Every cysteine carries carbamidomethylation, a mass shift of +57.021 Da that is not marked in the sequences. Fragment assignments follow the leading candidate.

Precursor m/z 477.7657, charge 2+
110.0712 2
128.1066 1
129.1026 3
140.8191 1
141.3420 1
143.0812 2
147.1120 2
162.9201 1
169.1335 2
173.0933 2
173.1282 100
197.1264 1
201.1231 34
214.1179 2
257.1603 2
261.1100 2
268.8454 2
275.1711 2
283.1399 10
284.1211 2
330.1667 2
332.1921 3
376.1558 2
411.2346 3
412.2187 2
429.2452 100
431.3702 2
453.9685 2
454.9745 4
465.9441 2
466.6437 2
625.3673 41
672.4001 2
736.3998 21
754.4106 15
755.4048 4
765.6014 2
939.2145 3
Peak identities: y1 at 147.1120; y2 at 275.1711; y3 at 332.1921; y4 at 429.2452; y6 at 625.3673; y7 at 754.4106; b2 at 201.1231; b3 at 330.1667; y1-H2O at 129.1026; y2-H2O at 257.1603; y4-H2O at 411.2346; y4-NH3 at 412.2187; y7-H2O at 736.3998; a2 at 173.1282; PV-CO internal at 169.1335; PV internal at 197.1264; PGQ internal at 283.1399
First choice: SIEPVPGQK (prob. 99%)
Calculated monoisotopic mass: 953.5182 Da; Intensity explained: 89%; Bonds covered: 6 of 8; Species: Homo sapiens; Measured neutral mass: 953.517 Da; Stretches of unproven order: S1-I2, P4-V5

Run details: Source organism: Homo sapiens. Acquired with HCD fragmentation.